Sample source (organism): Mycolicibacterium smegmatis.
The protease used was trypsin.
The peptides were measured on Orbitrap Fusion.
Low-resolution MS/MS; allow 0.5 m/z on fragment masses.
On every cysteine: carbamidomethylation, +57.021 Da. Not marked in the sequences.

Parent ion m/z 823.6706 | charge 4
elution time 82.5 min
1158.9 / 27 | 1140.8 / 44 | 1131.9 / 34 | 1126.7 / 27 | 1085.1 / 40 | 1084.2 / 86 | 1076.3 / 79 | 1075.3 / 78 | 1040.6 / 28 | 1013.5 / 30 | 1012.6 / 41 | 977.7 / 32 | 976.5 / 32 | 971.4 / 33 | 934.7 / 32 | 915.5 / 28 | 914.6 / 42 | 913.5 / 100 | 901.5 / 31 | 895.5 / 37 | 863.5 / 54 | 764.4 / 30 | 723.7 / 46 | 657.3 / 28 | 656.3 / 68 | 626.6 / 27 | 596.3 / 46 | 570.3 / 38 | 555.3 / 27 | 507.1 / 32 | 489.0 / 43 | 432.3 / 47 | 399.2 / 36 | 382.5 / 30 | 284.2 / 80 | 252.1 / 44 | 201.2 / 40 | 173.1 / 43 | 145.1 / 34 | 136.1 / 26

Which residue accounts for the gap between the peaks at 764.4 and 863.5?
A residue mass of 99.1, that of valine (V), matches the observed gap of 99.1.

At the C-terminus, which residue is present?
K, lysine.

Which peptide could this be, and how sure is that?
NHTENPAVIYLVAVRDDDGSIVGTVTGVDHK
Confidence: 99%
Other contenders: none close

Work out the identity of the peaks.
m/z 284.2: y2+
m/z 399.2: y3+
m/z 555.3: y5+
m/z 656.3: y6+
m/z 913.5: y9+
m/z 1012.6: y10+
m/z 507.1: y10++
m/z 971.4: y19++
m/z 1158.9: y22++
m/z 252.1: b2+
m/z 596.3: b5+
m/z 764.4: b7+
m/z 382.5: b7++
m/z 863.5: b8+
m/z 432.3: b8++
m/z 976.5: b9+
m/z 489.0: b9++
m/z 570.3: b10++
m/z 1040.6: b19++
m/z 1084.2: b20++
m/z 1140.8: b21++
m/z 626.6: y13-H2O++ or b11++
m/z 136.1: Imm-Y
m/z 657.3: y6+ isotope
m/z 914.6: y9+ isotope
m/z 1013.5: y10+ isotope

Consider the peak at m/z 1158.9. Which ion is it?
The ion y22++ gives the peak at m/z 1158.9; it corresponds to the last 22 residues (YLVAVRDDDGSIVGTVTGVDHK), charge 2+.

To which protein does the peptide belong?
Acetyltransferase, GNAT family (MSMEI_2531, I7G8V0), residues 175 to 205 (other genes whose proteins hold it: 1).